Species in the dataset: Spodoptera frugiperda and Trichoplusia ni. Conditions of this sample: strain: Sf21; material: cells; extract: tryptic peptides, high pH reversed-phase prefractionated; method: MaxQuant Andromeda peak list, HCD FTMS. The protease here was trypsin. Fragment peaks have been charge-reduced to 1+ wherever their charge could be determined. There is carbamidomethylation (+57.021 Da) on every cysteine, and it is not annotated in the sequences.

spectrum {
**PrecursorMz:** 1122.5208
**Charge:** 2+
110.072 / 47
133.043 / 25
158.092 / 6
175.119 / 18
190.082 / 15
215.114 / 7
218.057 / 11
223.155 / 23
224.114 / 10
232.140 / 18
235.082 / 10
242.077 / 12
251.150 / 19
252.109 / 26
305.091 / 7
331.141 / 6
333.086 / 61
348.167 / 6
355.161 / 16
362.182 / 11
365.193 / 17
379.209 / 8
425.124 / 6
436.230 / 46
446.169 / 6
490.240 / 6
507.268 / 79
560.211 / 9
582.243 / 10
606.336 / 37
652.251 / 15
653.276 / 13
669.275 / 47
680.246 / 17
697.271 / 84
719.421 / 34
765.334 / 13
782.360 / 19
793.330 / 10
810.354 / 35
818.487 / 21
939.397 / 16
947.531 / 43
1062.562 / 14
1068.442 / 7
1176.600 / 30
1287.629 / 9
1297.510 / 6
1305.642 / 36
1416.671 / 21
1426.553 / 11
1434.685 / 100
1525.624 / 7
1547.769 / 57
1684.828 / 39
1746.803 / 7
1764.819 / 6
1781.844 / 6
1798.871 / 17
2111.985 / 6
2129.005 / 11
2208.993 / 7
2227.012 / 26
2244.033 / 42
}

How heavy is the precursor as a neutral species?
(m/z − 1.00728) × 2 = 2243.027 Da.

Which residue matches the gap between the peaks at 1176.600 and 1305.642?
Gap 129.042: glutamate (E), residue mass 129.043.

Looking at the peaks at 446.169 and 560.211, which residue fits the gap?
The interval measures 114.042 and matches asparagine (N), residue mass 114.043.

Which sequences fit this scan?
DGCLNHIEENDEVLVAGFGR, probability 0.99

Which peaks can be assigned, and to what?
y13: 1434.685
b6: 697.271
y5: 507.268
b3: 333.086
y14: 1547.769
a6: 669.275
H immonium: 110.072
y4: 436.230
y9: 947.531
p: 2244.033
y15: 1684.828
y6: 606.336
y12: 1305.642
b7: 810.354
y7: 719.421
y11: 1176.600
int(NH): 252.109
C(cam) immonium: 133.043
int(HI-28): 223.155
y8: 818.487
y13-18: 1416.671
a7: 782.360
int(HI): 251.150
y2: 232.140
y1: 175.119
b6-17: 680.246
int(LNH): 365.193
y16: 1798.871
b8: 939.397
y10: 1062.562
b12: 1426.553
y19: 2129.005
y3-17: 362.182
int(GC): 218.057
int(NH-28): 224.114
b7-17: 793.330
b5: 560.211
y12-18: 1287.629
y3: 379.209
y2-17: 215.114
a3: 305.091
b9: 1068.442
b13: 1525.624
y5-17: 490.240
y16-17: 1781.844
b4: 446.169
y1-17: 158.092
y19-17: 2111.985
b11: 1297.510
int(GCL): 331.141

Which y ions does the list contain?
y1, y2, y3, y4, y5, y6, y7, y8, y9, y10, y11, y12, y13, y14, y15, y16 and y19.

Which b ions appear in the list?
b3, b4, b5, b6, b7, b8, b9, b11, b12 and b13.

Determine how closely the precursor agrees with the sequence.
The theoretical value, m/z 1122.5211, yields a relative error of -0.3 ppm.

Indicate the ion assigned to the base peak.
m/z 1434.685 is assigned as y13, that is, the last 13 residues (EENDEVLVAGFGR), charge 1+.